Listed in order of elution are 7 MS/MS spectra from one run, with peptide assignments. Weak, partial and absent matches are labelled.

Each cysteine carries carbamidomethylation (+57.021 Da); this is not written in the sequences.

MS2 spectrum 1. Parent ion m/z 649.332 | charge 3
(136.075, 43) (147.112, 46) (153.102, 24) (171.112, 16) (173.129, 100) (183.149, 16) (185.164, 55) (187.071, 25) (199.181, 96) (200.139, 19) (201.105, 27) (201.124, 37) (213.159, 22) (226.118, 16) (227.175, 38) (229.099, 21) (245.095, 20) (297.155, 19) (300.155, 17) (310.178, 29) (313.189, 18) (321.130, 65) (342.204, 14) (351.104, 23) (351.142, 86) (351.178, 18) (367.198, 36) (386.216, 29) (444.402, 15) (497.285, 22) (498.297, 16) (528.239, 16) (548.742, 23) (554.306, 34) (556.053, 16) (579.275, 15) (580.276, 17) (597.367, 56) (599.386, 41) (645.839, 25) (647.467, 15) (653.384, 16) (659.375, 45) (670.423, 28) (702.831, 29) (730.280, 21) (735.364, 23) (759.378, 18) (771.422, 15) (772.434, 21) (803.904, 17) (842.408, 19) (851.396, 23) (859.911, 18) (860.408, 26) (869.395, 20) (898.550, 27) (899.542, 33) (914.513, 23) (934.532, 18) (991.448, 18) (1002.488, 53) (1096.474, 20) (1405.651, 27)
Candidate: LINSIGDMVNNDPATKDK at M+1 [probable]
Molecular formula: C81H137N23O30S
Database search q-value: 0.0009
Fragment annotation: y1 = 147.112; y6 = 659.375; y9 = 1002.488; y13++ = 702.831; y14++ = 759.378; y16++ = 859.911; b2 = 227.175; b16++ = 842.408; y16-NH3++ = 851.396; a2 = 199.181; y16++ isotope = 860.408

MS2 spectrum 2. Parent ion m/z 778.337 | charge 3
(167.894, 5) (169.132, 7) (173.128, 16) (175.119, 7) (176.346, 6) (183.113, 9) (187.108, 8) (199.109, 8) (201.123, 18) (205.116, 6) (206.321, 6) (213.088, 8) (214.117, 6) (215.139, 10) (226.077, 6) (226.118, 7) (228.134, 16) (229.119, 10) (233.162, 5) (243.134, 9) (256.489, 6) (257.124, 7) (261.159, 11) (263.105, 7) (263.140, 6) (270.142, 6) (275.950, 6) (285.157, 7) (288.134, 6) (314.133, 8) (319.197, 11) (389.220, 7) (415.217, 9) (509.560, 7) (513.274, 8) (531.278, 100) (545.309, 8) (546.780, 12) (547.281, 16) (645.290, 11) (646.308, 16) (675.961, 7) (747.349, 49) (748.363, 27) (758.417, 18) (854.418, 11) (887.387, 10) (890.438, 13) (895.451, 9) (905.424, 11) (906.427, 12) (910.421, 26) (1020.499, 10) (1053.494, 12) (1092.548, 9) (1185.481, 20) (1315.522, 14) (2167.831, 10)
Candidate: GAVGAEDFASLEDCYTDPDTAK at M+1 [probable]
Molecular formula: C98H146N24O40S
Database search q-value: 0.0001
Fragment annotation: y3 = 319.197; y5 = 531.278; y6 = 646.308; y7 = 747.349; y8 = 910.421; y10 = 1185.481; b3 = 228.134; b4 = 285.157; y2-NH3 = 201.123; y5-H2O = 513.274; b10-H2O = 887.387

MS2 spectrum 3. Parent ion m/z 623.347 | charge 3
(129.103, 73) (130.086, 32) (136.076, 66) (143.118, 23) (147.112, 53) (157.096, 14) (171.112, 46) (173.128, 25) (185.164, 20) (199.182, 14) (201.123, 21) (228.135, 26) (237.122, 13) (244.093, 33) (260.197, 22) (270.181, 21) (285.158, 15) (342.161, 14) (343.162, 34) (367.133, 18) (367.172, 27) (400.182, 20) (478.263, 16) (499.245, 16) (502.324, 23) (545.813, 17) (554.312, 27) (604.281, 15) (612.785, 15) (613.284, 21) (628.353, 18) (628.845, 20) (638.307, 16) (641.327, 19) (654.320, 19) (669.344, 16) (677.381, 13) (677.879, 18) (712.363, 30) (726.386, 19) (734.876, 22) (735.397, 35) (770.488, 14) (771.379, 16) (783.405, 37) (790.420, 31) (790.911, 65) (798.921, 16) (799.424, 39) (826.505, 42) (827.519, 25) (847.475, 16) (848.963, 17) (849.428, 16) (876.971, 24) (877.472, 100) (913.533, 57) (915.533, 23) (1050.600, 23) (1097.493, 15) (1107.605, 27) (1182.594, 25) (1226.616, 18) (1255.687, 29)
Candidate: LGVQDVFGHSGPAVELIK at M+2 [confident]
Molecular formula: C85H136N22O25
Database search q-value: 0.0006
Fragment annotation: y1 = 147.112; y2 = 260.197; y4 = 502.324; y8 = 826.505; y9 = 913.533; y10 = 1050.600; y11 = 1107.605; y11++ = 554.312; y13++ = 677.381; y15++ = 798.921; y17++ = 876.971; b2 = 171.112; b3 = 270.181; y1-H2O = 129.103; y1-NH3 = 130.086; y14-NH3++ = 726.386; y15-NH3++ = 790.420; a2 = 143.118; int GVQ = 285.158; int VQD = 343.162; int GVQD = 400.182; y13++ isotope = 677.879; y15++ isotope = 799.424; y17++ isotope = 877.472

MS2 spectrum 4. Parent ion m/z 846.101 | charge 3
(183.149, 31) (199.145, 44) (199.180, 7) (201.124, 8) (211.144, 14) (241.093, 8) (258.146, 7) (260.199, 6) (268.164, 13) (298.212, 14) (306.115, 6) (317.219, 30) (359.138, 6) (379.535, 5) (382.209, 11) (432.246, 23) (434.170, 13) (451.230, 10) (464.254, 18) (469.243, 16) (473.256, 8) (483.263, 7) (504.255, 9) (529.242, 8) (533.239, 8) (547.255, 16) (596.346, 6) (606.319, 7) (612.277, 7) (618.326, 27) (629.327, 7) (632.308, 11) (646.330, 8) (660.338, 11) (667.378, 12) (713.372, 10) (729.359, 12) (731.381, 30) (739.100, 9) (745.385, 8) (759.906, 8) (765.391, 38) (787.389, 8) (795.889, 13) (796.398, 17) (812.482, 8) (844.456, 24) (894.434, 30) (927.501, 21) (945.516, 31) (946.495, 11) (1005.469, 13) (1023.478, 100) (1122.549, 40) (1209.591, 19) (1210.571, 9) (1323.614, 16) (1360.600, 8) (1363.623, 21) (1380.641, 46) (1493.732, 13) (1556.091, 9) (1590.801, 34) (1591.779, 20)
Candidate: VVVTGM(ox)GAITPIGNSVEEFWDGIK at M+1 [confident]
Molecular formula: C114H179N27O36S
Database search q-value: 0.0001
Fragment annotation: y2 = 260.199; y3 = 317.219; y4 = 432.246; y5 = 618.326; y6 = 765.391; y7 = 894.434; y8 = 1023.478; y9 = 1122.549; y10 = 1209.591; y11 = 1323.614; y12 = 1380.641; y13 = 1493.732; y14 = 1590.801; y14++ = 795.889; b2 = 199.145; b3 = 298.212; b7 = 660.338; b8 = 731.381; b9 = 844.456; b10 = 945.516; y8-H2O = 1005.469; y12-NH3 = 1363.623; y14-NH3++ = 787.389; b7-CH4SO = 596.346; b8-CH4SO = 667.378; b8-H2O = 713.372; b10-H2O = 927.501; int PI-CO = 183.149; int VT = 201.124; int PI = 211.144; int VTG = 258.146; int PIG = 268.164; int TGM(ox) = 306.115; int WDG = 359.138; int PIGN = 382.209; int PIGNS = 469.243; y14++ isotope = 796.398

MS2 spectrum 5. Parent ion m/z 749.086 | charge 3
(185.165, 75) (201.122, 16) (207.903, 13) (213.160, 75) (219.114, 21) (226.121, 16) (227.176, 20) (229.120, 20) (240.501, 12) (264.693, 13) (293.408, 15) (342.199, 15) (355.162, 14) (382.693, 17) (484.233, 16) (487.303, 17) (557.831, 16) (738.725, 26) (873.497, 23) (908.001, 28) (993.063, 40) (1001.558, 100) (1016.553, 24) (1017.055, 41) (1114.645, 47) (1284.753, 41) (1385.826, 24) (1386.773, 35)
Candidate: VLFAADELTGLIGAAALMRPSK at M+1 [probable]
Molecular formula: C101H170N26O29S
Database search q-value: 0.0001
Fragment annotation: y4 = 487.303; y8 = 873.497; y10 = 1001.558; y11 = 1114.645; y11++ = 557.831; y13 = 1284.753; y20++ = 1016.553; b2 = 213.160; a2 = 185.165; int FA = 219.114; int LI = 227.176; y20++ isotope = 1017.055

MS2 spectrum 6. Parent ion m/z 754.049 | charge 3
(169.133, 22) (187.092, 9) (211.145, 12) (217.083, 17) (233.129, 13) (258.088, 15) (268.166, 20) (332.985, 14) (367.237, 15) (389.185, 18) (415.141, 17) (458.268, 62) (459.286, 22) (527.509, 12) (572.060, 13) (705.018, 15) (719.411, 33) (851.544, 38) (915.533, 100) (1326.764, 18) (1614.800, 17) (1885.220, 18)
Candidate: DTDTPLGVMDGLEPVLM(ox)GLAAK at M+1 [possible]
Fragment annotation: y5 = 459.286; y7 = 719.411; y9 = 915.533; y9++ = 458.268; b2 = 217.083; b4-H2O = 415.141; int PL = 211.145; int PLG = 268.166; int PLGV = 367.237; int M(ox)GLA = 389.185

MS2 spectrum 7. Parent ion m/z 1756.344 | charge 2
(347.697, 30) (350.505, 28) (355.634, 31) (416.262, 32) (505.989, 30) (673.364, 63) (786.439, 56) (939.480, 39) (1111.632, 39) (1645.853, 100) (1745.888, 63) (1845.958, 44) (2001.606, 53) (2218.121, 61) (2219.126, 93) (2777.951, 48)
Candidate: LACSPDDTLGNM(ox)PFEVTPEDVYAAIIAADALGR at M+3 [possible] or LACSP(ox)DDTLGNMPFEVTPEDVYAAIIAADALGR at M+3 [unlikely]
The site of the modification is ambiguous.
Fragment annotation (best match): y4 = 416.262; y7 = 673.364; y8 = 786.439; y17 = 1745.888; y21 = 2218.121; y21 isotope = 2219.126

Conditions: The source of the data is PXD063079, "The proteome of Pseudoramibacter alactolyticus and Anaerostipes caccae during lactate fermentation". The study's record names Anaerostipes caccae and Pseudoramibacter alactolyticus. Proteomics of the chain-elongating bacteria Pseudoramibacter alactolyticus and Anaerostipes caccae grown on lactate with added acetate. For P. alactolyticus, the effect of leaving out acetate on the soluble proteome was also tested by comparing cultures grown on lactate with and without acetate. Recorded for this sample: material: cells; time: mid-exponential phase. The peptides come from proteins digested with trypsin. Fragmentation by HCD; spectra measured on Q Exactive.